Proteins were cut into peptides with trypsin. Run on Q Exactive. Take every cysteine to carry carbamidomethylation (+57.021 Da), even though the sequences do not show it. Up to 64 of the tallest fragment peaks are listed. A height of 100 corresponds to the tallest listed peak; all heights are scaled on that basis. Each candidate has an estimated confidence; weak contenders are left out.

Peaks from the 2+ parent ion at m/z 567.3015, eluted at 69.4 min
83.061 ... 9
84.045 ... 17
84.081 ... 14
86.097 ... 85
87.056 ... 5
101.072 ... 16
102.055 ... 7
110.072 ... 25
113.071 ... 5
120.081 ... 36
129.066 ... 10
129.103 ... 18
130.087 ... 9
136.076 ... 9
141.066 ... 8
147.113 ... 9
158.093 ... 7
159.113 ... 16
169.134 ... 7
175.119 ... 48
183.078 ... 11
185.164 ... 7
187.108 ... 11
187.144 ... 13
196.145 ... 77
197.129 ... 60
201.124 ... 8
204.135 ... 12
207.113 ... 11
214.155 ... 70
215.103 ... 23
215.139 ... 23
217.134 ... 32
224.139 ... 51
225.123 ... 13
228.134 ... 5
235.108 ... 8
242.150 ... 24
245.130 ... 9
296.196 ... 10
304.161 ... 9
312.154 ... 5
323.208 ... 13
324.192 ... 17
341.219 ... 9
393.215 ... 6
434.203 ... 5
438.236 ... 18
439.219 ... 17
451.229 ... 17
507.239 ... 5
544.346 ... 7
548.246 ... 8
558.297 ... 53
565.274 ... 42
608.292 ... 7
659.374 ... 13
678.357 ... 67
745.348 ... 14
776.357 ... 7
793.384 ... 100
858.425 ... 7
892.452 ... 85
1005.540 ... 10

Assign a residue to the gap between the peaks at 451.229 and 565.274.
The two peaks differ by 114.045; this matches asparagine (N), residue mass 114.043.

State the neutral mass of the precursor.
1132.588 Da, the result of (m/z minus 1.00728) times 2.

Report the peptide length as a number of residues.
Residues: 9.

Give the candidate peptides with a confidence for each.
QLVDLNFER
Estimated confidence: confident, 99%

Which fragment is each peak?
175.119 = y(1)+, 304.161 = y(2)+, 451.229 = y(3)+, 565.274 = y(4)+, 678.357 = y(5)+, 793.384 = y(6)+, 892.452 = y(7)+, 1005.540 = y(8)+, 242.150 = b(2)+, 341.219 = b(3)+, 158.093 = y(1)-NH3+, 434.203 = y(3)-NH3+, 548.246 = y(4)-NH3+, 776.357 = y(6)-NH3+, 224.139 = b(2)-H2O+, 225.123 = b(2)-NH3+, 323.208 = b(3)-H2O+, 324.192 = b(3)-NH3+, 438.236 = b(4)-H2O+, 439.219 = b(4)-NH3+, 101.072 = a(1)+, 214.155 = a(2)+, 558.297 = parent-H2O++, 187.108 = VD-CO internal, 215.103 = VD internal, 228.134 = LN internal, 84.045 = E-H2O immonium, 86.097 = L/I immonium, 87.056 = N immonium, 102.055 = E immonium, 120.081 = F immonium

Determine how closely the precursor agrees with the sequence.
The theoretical m/z is 567.3011, which gives an error of +0.7 ppm.

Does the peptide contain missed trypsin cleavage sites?
None were missed.